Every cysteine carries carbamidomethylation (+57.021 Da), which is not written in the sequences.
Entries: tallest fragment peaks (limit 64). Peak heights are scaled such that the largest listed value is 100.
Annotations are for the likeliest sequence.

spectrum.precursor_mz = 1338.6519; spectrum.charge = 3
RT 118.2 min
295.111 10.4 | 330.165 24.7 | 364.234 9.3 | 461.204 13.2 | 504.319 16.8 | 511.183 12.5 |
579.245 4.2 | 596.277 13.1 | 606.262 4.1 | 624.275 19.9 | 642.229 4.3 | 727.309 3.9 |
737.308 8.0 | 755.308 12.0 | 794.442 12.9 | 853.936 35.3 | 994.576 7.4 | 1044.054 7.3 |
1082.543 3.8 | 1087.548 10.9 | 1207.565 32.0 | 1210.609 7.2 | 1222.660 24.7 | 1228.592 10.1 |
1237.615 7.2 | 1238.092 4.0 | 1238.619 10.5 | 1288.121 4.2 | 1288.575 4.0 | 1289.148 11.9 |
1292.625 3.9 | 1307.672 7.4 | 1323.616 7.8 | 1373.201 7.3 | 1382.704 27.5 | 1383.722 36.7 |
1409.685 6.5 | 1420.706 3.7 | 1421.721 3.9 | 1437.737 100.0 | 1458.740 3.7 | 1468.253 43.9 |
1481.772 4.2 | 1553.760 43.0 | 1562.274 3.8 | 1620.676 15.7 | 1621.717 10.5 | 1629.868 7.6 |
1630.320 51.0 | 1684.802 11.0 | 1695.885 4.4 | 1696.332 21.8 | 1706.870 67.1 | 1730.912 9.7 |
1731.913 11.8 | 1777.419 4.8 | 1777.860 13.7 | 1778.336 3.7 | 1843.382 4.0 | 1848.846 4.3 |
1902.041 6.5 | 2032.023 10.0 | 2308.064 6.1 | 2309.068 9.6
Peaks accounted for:
ion	m/z
b3	330.165
b4	461.204
y4	504.319
a5	596.277
b5-H2O	606.262
b5	624.275
a6	727.309
b6-H2O	737.308
b6	755.308
y14++	853.936
y10	1222.660
y24++	1373.201
y11	1382.704
y12	1481.772
y29++	1630.320
y14	1706.870
y17	2032.023
b21	2308.064
b21 isotope	2309.068
Assignment: TDIMYMPCSGLTGANLKEPLDPQVCPWYSGKPFLK
Estimated probability: 0.90
Lower-ranked matches: none close
Chemical formula: C181H277N43O52S4
Source protein: Tr-type G domain-containing protein (NEMVEDRAFT_v1g85083, A7RKR5)
Residues: 209-243
Neutral mass: 4012.934 Da

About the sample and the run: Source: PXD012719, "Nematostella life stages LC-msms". This one is from Nematostella vectensis. The digesting enzyme was trypsin. Instrument: Q Exactive, HCD.